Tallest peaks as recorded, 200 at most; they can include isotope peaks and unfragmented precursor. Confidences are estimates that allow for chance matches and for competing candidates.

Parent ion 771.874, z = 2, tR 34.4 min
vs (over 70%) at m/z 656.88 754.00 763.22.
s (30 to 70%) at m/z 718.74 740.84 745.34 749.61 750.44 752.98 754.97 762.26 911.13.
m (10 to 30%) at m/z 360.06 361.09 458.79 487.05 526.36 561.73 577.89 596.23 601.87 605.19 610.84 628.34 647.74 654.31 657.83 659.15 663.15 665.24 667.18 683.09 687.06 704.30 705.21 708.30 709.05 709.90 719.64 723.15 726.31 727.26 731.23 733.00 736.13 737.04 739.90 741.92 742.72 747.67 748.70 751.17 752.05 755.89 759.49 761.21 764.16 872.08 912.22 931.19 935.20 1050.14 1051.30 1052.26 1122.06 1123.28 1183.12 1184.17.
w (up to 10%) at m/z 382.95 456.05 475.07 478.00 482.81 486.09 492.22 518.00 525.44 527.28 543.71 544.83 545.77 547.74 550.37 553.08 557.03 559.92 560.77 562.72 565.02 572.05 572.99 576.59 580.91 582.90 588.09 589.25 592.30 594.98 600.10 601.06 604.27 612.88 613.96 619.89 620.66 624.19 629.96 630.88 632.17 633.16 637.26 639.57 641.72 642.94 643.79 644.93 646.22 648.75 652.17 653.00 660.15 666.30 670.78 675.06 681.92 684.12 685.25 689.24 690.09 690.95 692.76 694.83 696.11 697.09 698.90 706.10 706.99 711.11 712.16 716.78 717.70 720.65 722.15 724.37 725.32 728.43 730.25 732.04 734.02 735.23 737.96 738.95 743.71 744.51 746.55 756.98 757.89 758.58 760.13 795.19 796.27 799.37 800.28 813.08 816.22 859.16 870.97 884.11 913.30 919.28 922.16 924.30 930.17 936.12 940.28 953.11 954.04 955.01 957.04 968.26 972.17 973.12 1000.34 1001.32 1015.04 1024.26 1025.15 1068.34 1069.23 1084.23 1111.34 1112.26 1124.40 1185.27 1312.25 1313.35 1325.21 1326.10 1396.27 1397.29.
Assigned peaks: y4+ at 360.06; y5+ at 475.07; y6+ at 588.09; y7+ at 659.15; y9+ at 911.13; y10+ at 1024.26; y11+ at 1111.34; y14++ at 656.88; b7+ at 632.17; b9+ at 884.11; b11+ at 1068.34; b14+ at 1325.21; b8-H2O+ at 751.17; y7+ iso1 at 660.15; y9+ iso1 at 912.22; b11+ iso1 at 1069.23; b14+ iso1 at 1326.10
Proposed sequence: TEGGSSLHDALDAAAK - 99%
Modified residues: none
Cleavages seen: 9 of 15
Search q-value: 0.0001
Precursor neutral mass: 1541.733 Da

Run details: The proteins underwent trypsin digestion. Fragmented using CID. Fragments were measured at unit resolution, so match them within 0.5 m/z.